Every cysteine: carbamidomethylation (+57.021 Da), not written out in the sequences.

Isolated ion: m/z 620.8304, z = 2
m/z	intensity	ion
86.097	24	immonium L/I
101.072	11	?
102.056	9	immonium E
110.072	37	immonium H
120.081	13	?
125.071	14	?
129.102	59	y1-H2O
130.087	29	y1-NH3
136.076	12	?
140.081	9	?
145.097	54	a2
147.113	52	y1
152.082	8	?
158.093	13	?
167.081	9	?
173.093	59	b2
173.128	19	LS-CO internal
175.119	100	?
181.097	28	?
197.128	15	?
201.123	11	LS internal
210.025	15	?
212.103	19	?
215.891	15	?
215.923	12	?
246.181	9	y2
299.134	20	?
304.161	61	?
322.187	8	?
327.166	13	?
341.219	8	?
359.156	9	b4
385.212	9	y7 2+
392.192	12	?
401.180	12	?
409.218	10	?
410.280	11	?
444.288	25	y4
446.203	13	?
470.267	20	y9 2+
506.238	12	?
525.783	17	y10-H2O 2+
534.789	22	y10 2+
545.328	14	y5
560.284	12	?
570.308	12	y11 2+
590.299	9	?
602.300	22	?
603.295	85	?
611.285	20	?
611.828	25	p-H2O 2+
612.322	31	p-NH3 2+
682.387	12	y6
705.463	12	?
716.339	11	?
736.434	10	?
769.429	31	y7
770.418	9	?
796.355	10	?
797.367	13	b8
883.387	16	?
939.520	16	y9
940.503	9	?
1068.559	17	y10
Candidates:
1. TAEGLSHTPTVK	99%
Chemical formula: C53H89N15O19; Monoisotopic mass: 1239.6459 Da; Error: +0.3 ppm; Matched intensity: 48%; Backbone bonds with an ion: 10 of 11; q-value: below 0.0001; Source protein: E3 ubiquitin-protein ligase pellino homolog 1 (Peli1, Q8C669); Location: 255-266; Organism: Mus musculus; Stretches of unproven order: P9-T10

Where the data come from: Organism of origin: Mus musculus. Recorded for this sample: strain: C57BL/6; material: jejunum enterocytes. The digestion used trypsin. The technique used to fragment the peptides was HCD.